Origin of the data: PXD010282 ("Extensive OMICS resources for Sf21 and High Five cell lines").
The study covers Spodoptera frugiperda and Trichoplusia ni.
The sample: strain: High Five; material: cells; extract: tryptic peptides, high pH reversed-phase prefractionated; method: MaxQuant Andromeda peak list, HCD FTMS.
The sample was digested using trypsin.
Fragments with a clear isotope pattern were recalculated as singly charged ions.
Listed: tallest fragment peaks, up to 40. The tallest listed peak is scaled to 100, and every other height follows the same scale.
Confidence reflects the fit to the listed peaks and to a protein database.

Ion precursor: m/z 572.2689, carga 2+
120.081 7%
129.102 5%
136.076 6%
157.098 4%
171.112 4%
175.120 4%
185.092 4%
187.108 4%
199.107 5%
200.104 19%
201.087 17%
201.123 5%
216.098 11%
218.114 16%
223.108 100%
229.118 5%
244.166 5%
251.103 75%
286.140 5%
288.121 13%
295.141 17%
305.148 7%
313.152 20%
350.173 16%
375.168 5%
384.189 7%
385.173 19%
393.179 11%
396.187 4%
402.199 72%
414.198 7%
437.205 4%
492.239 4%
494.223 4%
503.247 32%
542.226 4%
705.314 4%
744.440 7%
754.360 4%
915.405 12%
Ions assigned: [(120.08, "immonium F"), (136.08, "immonium Y"), (157.10, "PS-CO internal"), (171.11, "TP-CO internal"), (185.09, "PS internal"), (187.11, "VS internal"), (199.11, "TP internal"), (200.10, "y2-H2O"), (201.09, "y2-NH3"), (216.10, "SQ internal"), (218.11, "y2"), (223.11, "a2"), (251.10, "b2"), (286.14, "TPS internal"), (288.12, "y3-NH3"), (295.14, "PSQ-H2O internal"), (305.15, "y3"), (313.15, "PSQ internal"), (350.17, "b3"), (384.19, "y4-H2O"), (385.17, "y4-NH3"), (393.18, "SGFT internal"), (402.20, "y4"), (414.20, "TPSQ internal"), (437.21, "b4"), (494.22, "b5"), (503.25, "y5")]
First choice: SYVSGFTPSQA (confident)
Formula: C51H74N12O18
Error: -1.0 ppm
Explained intensity: 88%
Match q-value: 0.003
Peptide ends: one end was not made by the enzyme